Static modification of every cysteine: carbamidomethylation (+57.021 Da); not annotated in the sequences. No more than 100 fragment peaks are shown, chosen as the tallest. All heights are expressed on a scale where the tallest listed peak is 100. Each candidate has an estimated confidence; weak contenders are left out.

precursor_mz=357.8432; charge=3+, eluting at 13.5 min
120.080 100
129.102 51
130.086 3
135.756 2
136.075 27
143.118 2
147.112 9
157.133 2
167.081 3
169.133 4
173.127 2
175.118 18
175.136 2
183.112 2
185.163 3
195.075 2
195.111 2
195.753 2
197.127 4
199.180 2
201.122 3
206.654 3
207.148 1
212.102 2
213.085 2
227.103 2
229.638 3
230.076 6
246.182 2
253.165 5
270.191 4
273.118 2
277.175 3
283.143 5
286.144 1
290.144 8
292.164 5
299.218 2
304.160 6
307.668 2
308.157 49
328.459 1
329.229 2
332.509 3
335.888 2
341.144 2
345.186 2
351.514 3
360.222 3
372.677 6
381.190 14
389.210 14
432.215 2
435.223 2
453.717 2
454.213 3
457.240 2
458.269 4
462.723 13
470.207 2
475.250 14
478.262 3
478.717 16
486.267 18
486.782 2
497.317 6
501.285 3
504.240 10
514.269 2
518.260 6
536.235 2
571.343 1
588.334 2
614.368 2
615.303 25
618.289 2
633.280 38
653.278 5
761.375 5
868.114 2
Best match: FYKEDVDR, 99%
PTMs: none
Monoisotopic mass: 1070.5033 Da
Precursor error: +4.2 ppm
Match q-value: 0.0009
Taxon: Caenorhabditis elegans
Annotation: 120.08 -> F immonium, 136.08 -> Y immonium, 175.12 -> y1, 195.11 -> y3^2, 273.12 -> y2-NH3, 283.14 -> a2, 290.14 -> y2, 292.16 -> internal-YK, 372.68 -> y6-NH3^2, 381.19 -> y6^2, 389.21 -> y3, 453.72 -> y7-H2O^2, 454.21 -> y7-NH3^2, 462.72 -> y7^2, 504.24 -> y4, 536.24 -> internal-YKED, 633.28 -> y5, 761.38 -> y6

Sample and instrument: The sample derives from Caenorhabditis elegans. The sample: material: embryos; treatment: heat stress (26 °C); extract: GFP-Trap immunoprecipitation. The protein sample was treated with trypsin for digestion. Note that the data were acquired on Orbitrap Exploris 480 with HCD fragmentation.